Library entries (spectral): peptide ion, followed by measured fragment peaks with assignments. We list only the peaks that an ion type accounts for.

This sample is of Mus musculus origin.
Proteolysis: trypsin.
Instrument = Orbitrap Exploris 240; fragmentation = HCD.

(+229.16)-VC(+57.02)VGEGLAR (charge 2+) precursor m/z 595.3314
    '112.087','10' = immonium R-NH3
    '158.092','20' = y1-NH3
    '175.119','83' = y1
    '229.129','19' = y2-NH3
    '230.170','100' = whole tag
    '301.243','30' = a1
    '329.238','31' = b1
    '416.261','50' = y4
    '489.269','29' = b2
    '560.342','13' = a3
    '586.326','8' = parent-H2O++
    '588.337','22' = b3
    '602.327','28' = y6
    '645.358','22' = b4
    '701.396','24' = y7
    '746.406','14' = a5
    '774.400','36' = b5
    '831.422','87' = b6
    '861.424','65' = y8
    '916.510','21' = a7
    '944.507','31' = b7
How sure: very strong